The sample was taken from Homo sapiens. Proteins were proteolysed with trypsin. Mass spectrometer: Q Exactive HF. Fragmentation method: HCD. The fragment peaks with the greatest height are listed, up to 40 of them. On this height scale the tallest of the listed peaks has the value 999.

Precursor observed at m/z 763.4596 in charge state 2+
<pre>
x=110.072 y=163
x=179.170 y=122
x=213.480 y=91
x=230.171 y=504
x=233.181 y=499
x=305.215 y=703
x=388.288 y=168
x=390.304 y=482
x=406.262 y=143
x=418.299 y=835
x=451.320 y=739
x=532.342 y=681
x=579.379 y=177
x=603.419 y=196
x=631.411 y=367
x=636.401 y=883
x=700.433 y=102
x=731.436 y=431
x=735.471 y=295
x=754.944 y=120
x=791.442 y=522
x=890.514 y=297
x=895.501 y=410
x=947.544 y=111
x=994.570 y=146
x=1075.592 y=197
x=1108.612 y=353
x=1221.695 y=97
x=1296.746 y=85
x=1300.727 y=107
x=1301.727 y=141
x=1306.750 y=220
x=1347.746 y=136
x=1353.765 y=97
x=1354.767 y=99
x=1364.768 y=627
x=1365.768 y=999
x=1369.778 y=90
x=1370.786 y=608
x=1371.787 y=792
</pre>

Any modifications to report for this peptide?
Reportable modification: yes; a TMTpro tag on the N-terminus, carbamidomethylation on C4 and a TMTpro tag on K8.

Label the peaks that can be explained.
ion	m/z
y1 +K(+304.21)	451.320
y2 +Q	579.379
y3 +G	636.401
y4 +V	735.471
y5 +C(+57.02)	895.501
y6 +V	994.570
y7 +N	1108.612
b1 +(+304.21)-I	418.299
b2 +N	532.342
b3 +V	631.411
b4 +C(+57.02)	791.442
b5 +V	890.514
b7 +GQ	1075.592
a1	390.304
a3	603.419
precursor-NH3^2	754.944
intact tag	305.215

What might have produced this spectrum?
(+304.21)-INVC(+57.02)VGQK(+304.21) (very high)

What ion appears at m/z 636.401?
Peak at m/z 636.401, assigned y3: the last 3 residues (GQK), charge 1+.